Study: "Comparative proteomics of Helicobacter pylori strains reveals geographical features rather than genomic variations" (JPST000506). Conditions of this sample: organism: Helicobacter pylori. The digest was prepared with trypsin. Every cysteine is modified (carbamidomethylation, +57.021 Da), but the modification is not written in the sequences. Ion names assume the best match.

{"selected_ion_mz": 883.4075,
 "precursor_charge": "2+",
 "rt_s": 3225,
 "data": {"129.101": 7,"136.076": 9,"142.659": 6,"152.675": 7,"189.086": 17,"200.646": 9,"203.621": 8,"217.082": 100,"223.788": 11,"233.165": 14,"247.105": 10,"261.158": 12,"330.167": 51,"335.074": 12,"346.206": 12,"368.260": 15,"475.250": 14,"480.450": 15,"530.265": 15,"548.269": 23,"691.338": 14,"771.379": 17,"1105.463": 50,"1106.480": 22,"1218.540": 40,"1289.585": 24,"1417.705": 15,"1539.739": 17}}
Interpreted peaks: y(1)-H2O at 129.101; a(2) at 189.086; b(2) at 217.082; internal IF-CO at 233.165; internal IF at 261.158; b(3) at 330.167; y(3) at 346.206; y(4) at 475.250; b(5)-H2O at 530.265; b(5) at 548.269; y(9) at 1105.463; y(10) at 1218.540; y(11) at 1289.585
Candidate sequences:
- SEIFALDEEQEEAQK (confident, 99%)
Mods: none
Monoisotopic mass: 1764.8054 Da
Taxon: Helicobacter pylori
Residues whose order the peaks leave open: S1-E2, D7-E11, A13-K15